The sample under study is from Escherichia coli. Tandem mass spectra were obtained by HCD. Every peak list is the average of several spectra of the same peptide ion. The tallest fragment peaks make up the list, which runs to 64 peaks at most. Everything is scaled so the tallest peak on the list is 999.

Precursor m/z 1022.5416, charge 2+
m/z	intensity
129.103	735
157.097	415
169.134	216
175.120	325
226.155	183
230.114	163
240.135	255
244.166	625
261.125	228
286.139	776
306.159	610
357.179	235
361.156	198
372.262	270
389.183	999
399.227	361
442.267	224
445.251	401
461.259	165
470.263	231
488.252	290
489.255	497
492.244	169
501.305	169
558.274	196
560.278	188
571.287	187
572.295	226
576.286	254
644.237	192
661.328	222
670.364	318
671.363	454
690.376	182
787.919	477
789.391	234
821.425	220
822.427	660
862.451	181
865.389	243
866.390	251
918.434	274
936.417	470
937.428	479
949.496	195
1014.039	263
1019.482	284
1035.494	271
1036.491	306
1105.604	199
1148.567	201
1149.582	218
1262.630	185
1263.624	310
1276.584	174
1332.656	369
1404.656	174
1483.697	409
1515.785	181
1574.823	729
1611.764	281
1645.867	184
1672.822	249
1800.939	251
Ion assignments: 129.10 a2 | 157.10 b2 | 226.16 y2-H2O | 244.17 y2 | 286.14 b3 | 372.26 y3 | 399.23 b4 | 442.27 a5 | 470.26 b5 | 501.31 y4 | 787.92 y15++ | 949.50 b19++ | 1014.04 parent-NH3++ | 1574.82 y15 | 1645.87 y16 | 1672.82 b17 | 1800.94 b18
Peptide: GVELAPGESVPMVGVVEKPK plus a sodium ion in place of a proton (+21.982 Da), site not determined, probable, 90%
Protein match: UTP--glucose-1-phosphate uridylyltransferase (galU, P0AEP3) | Residues: 185-204